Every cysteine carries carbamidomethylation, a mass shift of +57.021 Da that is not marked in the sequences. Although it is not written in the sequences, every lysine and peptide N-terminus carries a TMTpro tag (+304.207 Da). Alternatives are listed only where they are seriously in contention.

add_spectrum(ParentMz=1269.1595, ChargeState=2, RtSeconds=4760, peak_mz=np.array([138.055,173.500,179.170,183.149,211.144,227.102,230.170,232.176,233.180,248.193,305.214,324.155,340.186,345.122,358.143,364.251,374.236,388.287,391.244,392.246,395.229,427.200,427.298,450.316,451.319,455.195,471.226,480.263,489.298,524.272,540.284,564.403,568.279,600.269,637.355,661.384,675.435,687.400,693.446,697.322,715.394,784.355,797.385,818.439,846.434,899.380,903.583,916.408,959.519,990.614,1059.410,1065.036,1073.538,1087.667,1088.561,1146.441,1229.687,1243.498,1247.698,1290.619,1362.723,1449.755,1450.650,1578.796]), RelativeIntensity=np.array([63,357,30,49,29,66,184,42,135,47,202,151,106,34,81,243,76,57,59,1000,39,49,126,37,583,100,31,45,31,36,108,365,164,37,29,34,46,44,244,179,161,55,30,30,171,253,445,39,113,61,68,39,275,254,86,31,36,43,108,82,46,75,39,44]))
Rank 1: SPPEMLESDCPSPLELK, 0.99
PTMs: only the fixed ones; Elemental formula: C98[13C]14H183N21[15N]4O36S2; Calculated mass: 2536.3050 Da; Precursor error: -0.2 ppm; Share of listed intensity explained: 75%; Cleavages seen: 14 of 16; Protein match: Dual specificity calcium/calmodulin-dependent 3',5'-cyclic nucleotide phosphodiesterase 1B (Pde1b, Q01066); Residues: 7-23; Observed mass: 2536.304 Da
Annotated peaks:
  392.246 b1
  451.319 y1
  903.583 y5
  564.403 y2
  1073.538 y16^2
  1087.667 y7
  693.446 y3
  364.251 a1
  305.214 tag ion
  697.322 internal PPEMLE
  846.434 b5
  568.279 internal PPEML
  715.394 b4
  324.155 internal PPE
  959.519 b6
  1247.698 y8
  340.186 internal PLE
  455.195 internal PPEM
  1088.561 b7
  1290.619 b9
  358.143 internal PEM
  1449.755 y10
  227.102 internal PE
  990.614 y6
  183.149 internal PL-CO
  1362.723 y9
  675.435 y3-H2O
  1578.796 y11
  687.400 a4
  395.229 internal PSPL
  1450.650 b10
  600.269 internal PEMLE
  524.272 internal PSPLE
  1229.687 y8-H2O
  345.122 internal CPS
  489.298 b2
  471.226 internal PEML
  818.439 a5
  637.355 internal PSPLEL
  211.144 internal PL

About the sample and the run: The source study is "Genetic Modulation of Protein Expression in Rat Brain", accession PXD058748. The sample under study is from Rattus norvegicus. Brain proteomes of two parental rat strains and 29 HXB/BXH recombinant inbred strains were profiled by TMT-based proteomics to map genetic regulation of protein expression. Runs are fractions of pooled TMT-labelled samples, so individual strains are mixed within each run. The protease used was trypsin. Instrument and fragmentation method: Orbitrap Fusion, HCD.